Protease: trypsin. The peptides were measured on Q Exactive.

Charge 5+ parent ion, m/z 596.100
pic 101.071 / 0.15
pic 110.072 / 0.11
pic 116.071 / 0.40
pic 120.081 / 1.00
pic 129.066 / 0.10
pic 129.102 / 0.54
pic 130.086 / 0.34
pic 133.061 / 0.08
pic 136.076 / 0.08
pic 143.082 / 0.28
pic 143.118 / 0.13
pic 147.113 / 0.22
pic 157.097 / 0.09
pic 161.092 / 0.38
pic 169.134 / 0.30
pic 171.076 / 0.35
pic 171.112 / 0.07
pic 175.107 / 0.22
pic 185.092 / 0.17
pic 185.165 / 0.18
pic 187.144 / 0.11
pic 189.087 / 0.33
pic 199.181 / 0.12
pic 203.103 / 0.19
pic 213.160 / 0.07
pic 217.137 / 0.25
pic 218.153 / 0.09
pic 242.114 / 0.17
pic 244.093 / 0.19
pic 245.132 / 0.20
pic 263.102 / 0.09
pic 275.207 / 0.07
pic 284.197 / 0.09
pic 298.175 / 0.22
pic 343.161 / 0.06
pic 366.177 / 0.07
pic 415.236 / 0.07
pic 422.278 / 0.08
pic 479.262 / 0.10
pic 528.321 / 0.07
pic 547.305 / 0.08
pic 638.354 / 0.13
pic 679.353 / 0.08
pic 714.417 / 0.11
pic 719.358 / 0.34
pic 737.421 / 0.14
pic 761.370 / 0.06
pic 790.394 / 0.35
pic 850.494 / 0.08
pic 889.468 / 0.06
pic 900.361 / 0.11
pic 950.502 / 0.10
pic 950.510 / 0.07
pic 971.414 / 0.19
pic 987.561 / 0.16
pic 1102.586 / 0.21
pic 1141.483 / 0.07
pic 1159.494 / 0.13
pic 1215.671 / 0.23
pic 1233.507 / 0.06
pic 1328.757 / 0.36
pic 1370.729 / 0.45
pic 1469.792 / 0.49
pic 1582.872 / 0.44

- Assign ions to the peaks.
  147.113 -> y_1 +K, 275.207 -> y_2 +K, 422.278 -> y_3 +F, 638.354 -> y_5 +SE, 737.421 -> y_6 +V, 850.494 -> y_7 +L, 987.561 -> y_8 +H, 1102.586 -> y_9 +D, 1215.671 -> y_10 +I, 1328.757 -> y_11 +I, 714.417 -> y_12 2+ +V, 189.087 -> b_2 +ST, 1159.494 -> b_12, 129.102 -> y_1-H2O, 130.086 -> y_1-NH3, 171.076 -> b_2-H2O, 242.114 -> b_3-H2O, 1141.483 -> b_12-H2O, 161.092 -> a_2, 244.093 -> int. AGD, 343.161 -> int. DQV, 366.177 -> int. IDH, 479.262 -> int. IIDH, 101.071 -> imm(Q), 110.072 -> imm(H), 120.081 -> imm(F)

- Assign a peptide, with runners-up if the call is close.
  {"STAGDNRLGGDDFDQVIIDHLVSEFKK": "99%"}

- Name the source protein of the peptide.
  Chaperone protein DnaK (dnaK, P17820), residues 190 to 216.

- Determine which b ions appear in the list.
  b2 and b12.

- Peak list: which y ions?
  y1, y2, y3, y5, y6, y7, y8, y9, y10, y11 and y12.

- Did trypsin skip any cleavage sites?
  Count: 2. Location: after R7 and K26.